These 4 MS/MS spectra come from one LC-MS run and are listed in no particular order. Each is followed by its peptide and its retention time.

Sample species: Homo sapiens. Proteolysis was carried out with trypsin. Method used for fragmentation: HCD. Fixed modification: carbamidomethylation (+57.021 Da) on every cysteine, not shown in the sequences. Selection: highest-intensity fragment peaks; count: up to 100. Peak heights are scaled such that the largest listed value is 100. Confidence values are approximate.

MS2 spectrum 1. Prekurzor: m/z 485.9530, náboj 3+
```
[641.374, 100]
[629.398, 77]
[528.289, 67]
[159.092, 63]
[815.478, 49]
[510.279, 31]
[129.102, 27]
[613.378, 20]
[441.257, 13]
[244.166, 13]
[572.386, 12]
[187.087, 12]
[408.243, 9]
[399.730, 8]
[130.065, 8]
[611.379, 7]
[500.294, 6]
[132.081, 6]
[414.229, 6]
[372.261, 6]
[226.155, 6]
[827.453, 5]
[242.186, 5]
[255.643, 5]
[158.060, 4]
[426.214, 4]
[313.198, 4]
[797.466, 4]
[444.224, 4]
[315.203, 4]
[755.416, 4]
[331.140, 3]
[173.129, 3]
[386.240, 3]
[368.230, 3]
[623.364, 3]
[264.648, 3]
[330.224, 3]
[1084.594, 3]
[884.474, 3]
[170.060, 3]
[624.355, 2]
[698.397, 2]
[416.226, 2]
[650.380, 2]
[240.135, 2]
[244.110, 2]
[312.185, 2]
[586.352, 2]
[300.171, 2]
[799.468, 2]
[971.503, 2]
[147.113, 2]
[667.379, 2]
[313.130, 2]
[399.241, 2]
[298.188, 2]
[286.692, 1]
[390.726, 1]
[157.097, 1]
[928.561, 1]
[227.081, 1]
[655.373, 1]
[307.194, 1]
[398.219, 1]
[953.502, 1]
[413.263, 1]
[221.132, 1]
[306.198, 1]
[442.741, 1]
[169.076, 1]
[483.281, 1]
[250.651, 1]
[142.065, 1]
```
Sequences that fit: {"RGVQSLWGSLKPK": 0.99}
Explained peaks: 641.374 b6; 629.398 y6; 528.289 b5; 159.092 imm. W; 815.478 y7; 510.279 b5-H2O; 129.102 y1-H2O; 613.378 a6; 441.257 b4; 244.166 y2; 408.243 y7^2; 399.730 y7-NH3^2; 500.294 a5; 414.229 b7^2; 372.261 y3; 226.155 y2-H2O; 827.453 b7; 242.186 int LK; 255.643 b5-H2O^2; 313.198 b3; 797.466 y7-H2O; 444.224 int SLWG; 315.203 y6^2; 331.140 int WGS; 386.240 int GSLK; 623.364 b6-H2O; 264.648 b5^2; 1084.594 b10; 884.474 b8; 650.380 y12^2; 244.110 int WG; 312.185 b6-H2O^2; 300.171 int LW; 971.503 b9; 147.113 y1; 313.130 int WGS-H2O; 399.241 y7-H2O^2; 286.692 y5^2; 157.097 int GV; 928.561 y8; 655.373 b12^2; 953.502 b9-H2O; 413.263 a4; 221.132 b4^2; 306.198 y6-H2O^2; 442.741 b8^2
RT (min): 40.8

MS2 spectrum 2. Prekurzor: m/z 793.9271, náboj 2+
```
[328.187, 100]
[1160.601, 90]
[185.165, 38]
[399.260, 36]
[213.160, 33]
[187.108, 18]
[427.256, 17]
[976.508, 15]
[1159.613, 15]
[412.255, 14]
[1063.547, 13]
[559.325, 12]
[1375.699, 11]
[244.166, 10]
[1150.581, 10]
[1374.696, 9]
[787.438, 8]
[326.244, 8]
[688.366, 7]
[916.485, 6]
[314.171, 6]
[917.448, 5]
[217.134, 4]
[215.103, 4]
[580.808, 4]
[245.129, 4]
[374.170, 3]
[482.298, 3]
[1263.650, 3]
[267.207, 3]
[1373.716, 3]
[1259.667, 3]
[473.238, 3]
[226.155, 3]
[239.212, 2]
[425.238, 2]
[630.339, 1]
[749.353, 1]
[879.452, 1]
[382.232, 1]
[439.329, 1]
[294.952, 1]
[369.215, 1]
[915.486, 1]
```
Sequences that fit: {"LVDVPFQ[+0.9840]VEFPAPK": 0.99}
Explained peaks: 328.187 b3; 1160.601 y10; 185.165 a2; 399.260 a4; 213.160 b2; 187.108 int VD-CO; 427.256 b4; 412.255 y4; 1063.547 y9; 559.325 y5; 1375.699 y12 iso1; 244.166 y2; 1374.696 y12; 787.438 y7; 688.366 y6; 916.485 y8; 314.171 int VDV; 217.134 int PF-CO; 215.103 int VD; 580.808 y10^2; 245.129 int PF; 374.170 int PFQ[+0.9840]; 1259.667 y11; 473.238 int VPFQ[+0.9840]; 226.155 y2-H2O; 630.339 y11^2; 749.353 int PFQ[+0.9840]VEF
RT (min): 53.7

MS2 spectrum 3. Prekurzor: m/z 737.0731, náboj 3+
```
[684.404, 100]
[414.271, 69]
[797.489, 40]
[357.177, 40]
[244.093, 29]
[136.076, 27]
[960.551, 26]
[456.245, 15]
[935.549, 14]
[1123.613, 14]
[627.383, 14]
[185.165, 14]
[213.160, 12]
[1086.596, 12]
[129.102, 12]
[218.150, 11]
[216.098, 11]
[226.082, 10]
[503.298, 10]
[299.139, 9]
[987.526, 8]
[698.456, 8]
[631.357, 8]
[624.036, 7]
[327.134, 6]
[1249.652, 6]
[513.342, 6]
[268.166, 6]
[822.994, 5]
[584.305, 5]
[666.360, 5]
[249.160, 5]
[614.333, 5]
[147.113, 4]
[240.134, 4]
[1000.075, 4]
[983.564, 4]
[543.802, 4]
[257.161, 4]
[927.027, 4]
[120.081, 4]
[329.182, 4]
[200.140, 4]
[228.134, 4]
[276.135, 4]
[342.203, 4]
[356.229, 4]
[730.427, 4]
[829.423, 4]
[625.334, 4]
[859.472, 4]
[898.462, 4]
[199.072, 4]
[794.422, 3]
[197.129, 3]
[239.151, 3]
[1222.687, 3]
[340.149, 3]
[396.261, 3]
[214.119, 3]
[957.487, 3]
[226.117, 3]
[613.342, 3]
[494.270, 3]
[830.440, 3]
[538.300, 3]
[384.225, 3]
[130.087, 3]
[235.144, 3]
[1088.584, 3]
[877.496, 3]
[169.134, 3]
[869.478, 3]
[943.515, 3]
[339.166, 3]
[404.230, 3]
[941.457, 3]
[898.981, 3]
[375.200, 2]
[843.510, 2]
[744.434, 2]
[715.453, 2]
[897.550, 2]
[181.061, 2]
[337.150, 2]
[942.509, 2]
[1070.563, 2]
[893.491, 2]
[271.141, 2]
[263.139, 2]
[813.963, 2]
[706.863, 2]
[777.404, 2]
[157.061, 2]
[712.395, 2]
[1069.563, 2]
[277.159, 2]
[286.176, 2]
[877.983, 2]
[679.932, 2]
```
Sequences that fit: {"NELVQKFQVYYLGNVPVAK": 0.99}
Explained peaks: 684.404 y7; 414.271 y4; 797.489 y8; 357.177 b3; 244.093 b2; 136.076 imm. Y; 960.551 y9; 456.245 b4; 1123.613 y10; 627.383 y6; 185.165 int LV-CO; 213.160 int LV; 1086.596 b9; 129.102 y1-H2O; 218.150 y2; 216.098 a2; 226.082 b2-H2O; 503.298 int VQKF; 299.139 int YY-CO; 987.526 b8; 327.134 int YY; 1249.652 b10; 513.342 y5; 268.166 int PVA; 584.305 b5; 147.113 y1; 983.564 y17^2; 543.802 b9^2; 257.161 int QK; 927.027 y16^2; 120.081 imm. F; 329.182 a3; 200.140 y2-H2O; 228.134 int VQ; 276.135 int FQ; 342.203 int ELV; 356.229 int VQK; 625.334 b10^2; 859.472 b7; 197.129 int VP; 1222.687 y11; 340.149 b3-NH3; 396.261 y4-H2O; 214.119 int NV; 494.270 b8^2; 384.225 int LGNV; 130.087 y1-NH3; 235.144 int VY-CO; 169.134 int VP-CO; 339.166 b3-H2O; 404.230 int QKF; 375.200 int FQV; 1070.563 b9-NH3 iso1; 271.141 int GNV; 263.139 int VY; 706.863 b11^2; 712.395 b6; 1069.563 b9-NH3
RT (min): 49.9

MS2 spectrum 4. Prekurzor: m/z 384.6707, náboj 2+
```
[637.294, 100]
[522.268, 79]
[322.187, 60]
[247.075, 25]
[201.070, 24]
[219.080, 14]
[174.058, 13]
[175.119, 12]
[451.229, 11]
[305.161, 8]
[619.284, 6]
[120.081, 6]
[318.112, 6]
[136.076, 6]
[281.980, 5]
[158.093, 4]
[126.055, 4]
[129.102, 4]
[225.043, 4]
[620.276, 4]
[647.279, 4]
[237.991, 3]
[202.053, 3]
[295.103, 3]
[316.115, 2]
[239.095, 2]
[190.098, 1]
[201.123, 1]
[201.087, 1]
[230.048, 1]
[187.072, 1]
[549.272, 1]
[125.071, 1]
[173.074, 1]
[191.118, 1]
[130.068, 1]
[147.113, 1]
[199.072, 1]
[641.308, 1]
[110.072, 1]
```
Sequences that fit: {"MDAEFR": 0.99}
Explained peaks: 637.294 y5; 522.268 y4; 322.187 y2; 247.075 b2; 219.080 a2; 175.119 y1; 451.229 y3; 305.161 y2-NH3; 619.284 y5-H2O; 120.081 imm. F; 318.112 b3; 158.093 y1-NH3; 316.115 int DAE; 201.087 int AE; 187.072 int DA
RT (min): 27.1